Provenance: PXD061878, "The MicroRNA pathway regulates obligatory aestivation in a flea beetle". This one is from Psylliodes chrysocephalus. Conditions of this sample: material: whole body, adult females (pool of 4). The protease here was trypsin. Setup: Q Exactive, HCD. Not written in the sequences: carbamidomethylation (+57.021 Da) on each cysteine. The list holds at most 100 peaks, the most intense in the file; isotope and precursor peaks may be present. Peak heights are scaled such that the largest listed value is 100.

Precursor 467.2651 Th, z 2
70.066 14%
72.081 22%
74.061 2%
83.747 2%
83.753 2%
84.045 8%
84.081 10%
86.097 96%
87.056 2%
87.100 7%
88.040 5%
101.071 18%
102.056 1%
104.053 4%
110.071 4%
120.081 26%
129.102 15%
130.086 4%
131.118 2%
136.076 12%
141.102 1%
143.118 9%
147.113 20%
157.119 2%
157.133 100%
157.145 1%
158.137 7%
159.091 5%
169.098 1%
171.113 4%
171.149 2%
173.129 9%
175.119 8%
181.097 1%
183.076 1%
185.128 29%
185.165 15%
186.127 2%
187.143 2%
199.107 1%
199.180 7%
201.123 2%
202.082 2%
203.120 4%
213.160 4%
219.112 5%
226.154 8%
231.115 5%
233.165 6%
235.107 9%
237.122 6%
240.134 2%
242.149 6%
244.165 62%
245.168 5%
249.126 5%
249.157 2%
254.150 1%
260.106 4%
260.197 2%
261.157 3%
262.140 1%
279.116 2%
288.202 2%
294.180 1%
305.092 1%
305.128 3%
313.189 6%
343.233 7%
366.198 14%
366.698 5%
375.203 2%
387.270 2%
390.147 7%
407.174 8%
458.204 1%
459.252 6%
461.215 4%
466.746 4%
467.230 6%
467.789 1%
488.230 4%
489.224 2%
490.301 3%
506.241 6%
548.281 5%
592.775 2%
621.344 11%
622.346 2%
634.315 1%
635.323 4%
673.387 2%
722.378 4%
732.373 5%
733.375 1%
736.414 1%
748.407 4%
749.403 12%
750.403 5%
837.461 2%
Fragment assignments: y1 +K at 147.113, y2 +P at 244.165, y3 +V at 343.233, y4 +F at 490.301, y5 +M at 621.344, y6 +Q at 749.403, y6 2+ at 375.203, b2 +AL at 185.128, b3 +Q at 313.189, y1-H2O at 129.102, y1-NH3 at 130.086, y2-H2O at 226.154, y6-NH3 at 732.373, a2 at 157.133, internal-LQ at 242.149, internal-QM at 260.106, internal-MF at 279.116, internal-QMF at 407.174, internal-QMFV at 506.241, imm(P) at 70.066, imm(V) at 72.081, imm(Q-NH3) at 84.045, imm(K-NH3) at 84.081, imm(L/I) at 86.097, imm(Q) at 101.071, imm(M) at 104.053, imm(F) at 120.081, imm(L/I) isotope at 87.100, a2 isotope at 158.137, y2 isotope at 245.168, y5 isotope at 622.346, y6-NH3 isotope at 733.375, y6 isotope at 750.403
Best hit: ALQMFVPK (confidence 0.99)
Molecular formula: C44H72N10O10S; Matched intensity: 68%; Bonds covered: 6 of 7; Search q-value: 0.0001; Source protein: Importin N-terminal domain-containing protein (PSYICH_LOCUS9995, A0A9P0GE21); Protein positions: 752-759; Species: Psylliodes chrysocephalus; Measured neutral mass: 932.516 Da; Residues whose order the peaks leave open: A1-L2